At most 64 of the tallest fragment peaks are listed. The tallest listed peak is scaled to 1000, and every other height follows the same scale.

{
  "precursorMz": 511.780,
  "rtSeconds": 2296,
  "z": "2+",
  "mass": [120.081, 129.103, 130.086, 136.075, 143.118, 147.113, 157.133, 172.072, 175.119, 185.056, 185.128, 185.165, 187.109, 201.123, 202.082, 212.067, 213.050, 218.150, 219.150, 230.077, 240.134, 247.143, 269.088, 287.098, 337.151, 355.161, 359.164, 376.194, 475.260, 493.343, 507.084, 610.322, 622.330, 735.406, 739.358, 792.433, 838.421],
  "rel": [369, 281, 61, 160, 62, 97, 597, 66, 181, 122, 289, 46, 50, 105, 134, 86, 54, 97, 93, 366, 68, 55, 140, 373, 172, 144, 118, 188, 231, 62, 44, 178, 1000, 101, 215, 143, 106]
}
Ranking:
#1 ALVEGSTFAK (confidence 99%)
Modified residues: none | Elemental formula: C46H75N11O15 | Theoretical neutral mass: 1021.5444 Da | Bonds covered: 5 of 9 | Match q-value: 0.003
Peak annotations:
ion	m/z
imm. F	120.081
y1-H2O	129.103
y1-NH3	130.086
y1	147.113
a2	157.133
b2	185.128
y2-NH3	201.123
y2	218.150
y6	610.322
y7	739.358
y8	838.421

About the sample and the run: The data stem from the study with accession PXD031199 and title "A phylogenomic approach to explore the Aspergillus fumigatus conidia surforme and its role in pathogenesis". Sample details: material: conidial surface peptides (trypsin shaving); medium: potato dextrose agar. The enzyme used for digestion was trypsin. Spectrometer: Q Exactive HF.